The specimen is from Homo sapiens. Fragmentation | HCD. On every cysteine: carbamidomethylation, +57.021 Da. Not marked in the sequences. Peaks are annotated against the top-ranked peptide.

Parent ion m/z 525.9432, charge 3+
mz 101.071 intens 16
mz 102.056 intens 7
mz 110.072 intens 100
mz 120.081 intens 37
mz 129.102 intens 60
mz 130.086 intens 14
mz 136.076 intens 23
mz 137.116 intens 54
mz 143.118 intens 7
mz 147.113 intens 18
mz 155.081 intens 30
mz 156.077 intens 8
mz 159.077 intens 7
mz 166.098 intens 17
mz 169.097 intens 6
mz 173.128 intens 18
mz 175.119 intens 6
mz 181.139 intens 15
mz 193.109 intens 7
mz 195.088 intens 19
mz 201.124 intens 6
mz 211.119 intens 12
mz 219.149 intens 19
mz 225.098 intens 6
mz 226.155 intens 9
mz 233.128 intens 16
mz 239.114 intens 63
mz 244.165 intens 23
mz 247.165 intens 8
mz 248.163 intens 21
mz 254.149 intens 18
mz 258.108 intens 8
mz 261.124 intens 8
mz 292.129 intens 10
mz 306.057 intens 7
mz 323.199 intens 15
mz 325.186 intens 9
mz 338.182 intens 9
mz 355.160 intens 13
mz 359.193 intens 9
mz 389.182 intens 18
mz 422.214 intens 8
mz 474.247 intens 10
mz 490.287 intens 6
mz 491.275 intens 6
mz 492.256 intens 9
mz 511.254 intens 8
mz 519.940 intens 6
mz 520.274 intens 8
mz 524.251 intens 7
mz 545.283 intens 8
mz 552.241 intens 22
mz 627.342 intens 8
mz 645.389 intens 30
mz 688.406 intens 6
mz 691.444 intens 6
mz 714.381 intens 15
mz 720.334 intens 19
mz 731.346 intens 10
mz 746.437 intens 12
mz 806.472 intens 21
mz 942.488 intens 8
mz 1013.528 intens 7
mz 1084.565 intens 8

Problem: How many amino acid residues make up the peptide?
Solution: Peptide length = 15 residues.

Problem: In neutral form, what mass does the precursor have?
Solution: (m/z − 1.00728) × 3 = 1574.808 Da.

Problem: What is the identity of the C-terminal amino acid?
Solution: Residue: lysine (K).

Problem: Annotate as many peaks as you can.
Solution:
  147.113 y1 +K
  248.163 y2 +T
  490.287 y4 +IE
  627.342 y5 +H
  714.381 y6 +S
  942.488 y8 +DL
  1013.528 y9 +A
  1084.565 y10 +A
  239.114 b2 +HT
  492.256 b5 +PGV
  129.102 y1-H2O
  130.086 y1-NH3
  359.193 y3-H2O
  474.247 b5-H2O
  545.283 b6-H2O
  731.346 b8-H2O
  211.119 a2
  519.940 precursor-H2O(3+)
  254.149 internal PGV
  258.108 internal AAD
  325.186 internal PGVA
  338.182 internal LSH
  511.254 internal PGVAAD
  102.056 imm. E
  110.072 imm. H
  520.274 precursor-H2O(3+) M+1

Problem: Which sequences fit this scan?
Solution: HTPGVAADLSHIETK (confident, 99%)

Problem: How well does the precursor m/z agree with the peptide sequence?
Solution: We calculate m/z 525.9424, so the error is +1.6 ppm.

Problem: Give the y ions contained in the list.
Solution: y1, y2, y4, y5, y6, y8, y9 and y10.

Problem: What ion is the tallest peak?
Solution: The ion imm. H gives the peak at m/z 110.072; it corresponds to the immonium ion of histidine.

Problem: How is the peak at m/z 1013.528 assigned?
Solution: That peak, m/z 1013.528, is y9: the last 9 residues (ADLSHIETK), charge 1+.